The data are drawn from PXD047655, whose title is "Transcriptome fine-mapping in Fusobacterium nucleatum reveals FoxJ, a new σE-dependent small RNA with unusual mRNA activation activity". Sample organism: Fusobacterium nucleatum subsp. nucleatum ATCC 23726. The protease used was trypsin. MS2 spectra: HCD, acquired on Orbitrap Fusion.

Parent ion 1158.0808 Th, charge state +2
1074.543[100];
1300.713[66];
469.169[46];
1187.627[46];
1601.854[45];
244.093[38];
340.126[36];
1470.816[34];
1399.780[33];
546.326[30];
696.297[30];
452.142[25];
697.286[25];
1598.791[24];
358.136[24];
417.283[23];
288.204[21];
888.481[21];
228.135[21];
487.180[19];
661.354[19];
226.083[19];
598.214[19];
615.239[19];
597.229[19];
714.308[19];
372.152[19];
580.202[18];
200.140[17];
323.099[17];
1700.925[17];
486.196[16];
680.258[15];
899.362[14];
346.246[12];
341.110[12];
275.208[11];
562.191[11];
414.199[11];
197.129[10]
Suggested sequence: ENNEQVMAVLIGENLDEAAKK (prob. 0.99)
Modified residues: none | Formula: C97H163N27O36S | Monoisotopic mass: 2314.1475 Da | Mass error: -0.2 ppm | Matched intensity: 86% | Bond coverage: 16 of 20 | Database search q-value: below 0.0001 | Neutral mass: 2314.147 Da | Order not fixed by the main ion series: E1-N2, G12-E13, N14-L15
What each peak is: 200.140 (int AK); 226.083 (b2-H2O); 228.135 (int QV); 244.093 (b2); 275.208 (y2); 340.126 (b3-H2O); 341.110 (b3-NH3); 346.246 (y3); 358.136 (b3); 372.152 (int NEQ); 414.199 (int IGEN); 417.283 (y4); 469.169 (b4-H2O); 486.196 (int NNEQ); 487.180 (b4); 546.326 (y5); 597.229 (b5-H2O); 598.214 (b5-NH3); 615.239 (b5); 661.354 (y6); 696.297 (b6-H2O); 697.286 (b6-NH3); 714.308 (b6); 888.481 (y8); 899.362 (b8-NH3); 1074.543 (y10); 1187.627 (y11); 1300.713 (y12); 1399.780 (y13); 1470.816 (y14); 1601.854 (y15); 1700.925 (y16)